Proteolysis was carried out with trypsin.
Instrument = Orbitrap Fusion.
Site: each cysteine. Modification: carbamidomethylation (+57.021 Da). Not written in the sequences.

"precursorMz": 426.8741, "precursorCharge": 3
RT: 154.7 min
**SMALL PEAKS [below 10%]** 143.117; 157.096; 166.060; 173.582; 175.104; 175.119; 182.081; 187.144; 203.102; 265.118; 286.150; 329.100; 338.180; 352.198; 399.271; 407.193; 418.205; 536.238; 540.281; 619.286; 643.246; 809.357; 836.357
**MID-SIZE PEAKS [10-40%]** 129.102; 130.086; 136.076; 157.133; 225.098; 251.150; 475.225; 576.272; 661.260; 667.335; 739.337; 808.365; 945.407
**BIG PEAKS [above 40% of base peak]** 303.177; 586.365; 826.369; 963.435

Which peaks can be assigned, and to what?
175.119 -> y1 | 303.177 -> y2 | 418.205 -> y3 | 475.225 -> y4 | 576.272 -> y5 | 739.337 -> y6 | 826.369 -> y7 | 963.435 -> y8 | 203.102 -> b2 | 540.281 -> b5 | 286.150 -> y2-NH3 | 808.365 -> y7-H2O | 945.407 -> y8-H2O | 225.098 -> HS internal | 251.150 -> IH internal | 265.118 -> YT internal | 338.180 -> IHS internal | 352.198 -> TIH internal | 136.076 -> imm Y

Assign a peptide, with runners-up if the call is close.
  TTIHSYTGDQR - high, 99%

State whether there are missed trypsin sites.
None were missed.

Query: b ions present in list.
b2 and b5.